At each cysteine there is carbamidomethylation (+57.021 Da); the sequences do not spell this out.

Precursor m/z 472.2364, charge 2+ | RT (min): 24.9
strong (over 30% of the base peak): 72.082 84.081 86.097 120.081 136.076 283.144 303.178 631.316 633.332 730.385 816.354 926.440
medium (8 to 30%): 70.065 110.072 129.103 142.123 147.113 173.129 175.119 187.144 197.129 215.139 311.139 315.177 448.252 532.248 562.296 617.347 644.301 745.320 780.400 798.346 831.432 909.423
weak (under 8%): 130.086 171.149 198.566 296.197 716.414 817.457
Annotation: 175.12: y1, 448.25: y4, 562.30: y5, 633.33: y6, 780.40: y7, 311.14: b2, 283.14: a2, 120.08: F immonium, 136.08: Y immonium
Candidate sequences: {"YFANTTAR": "confident"}
Modifications: none
Formula: C42H62N12O13
Calculated monoisotopic mass: 942.4559 Da
Explained intensity: 36%
Order not shown by the fragments: T5-A7

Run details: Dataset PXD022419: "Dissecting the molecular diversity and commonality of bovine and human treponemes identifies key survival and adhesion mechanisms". Recorded for this sample: organism: Treponema phagedenis; material: cell pellet. Proteolysis was carried out with trypsin. Recorded on Q Exactive.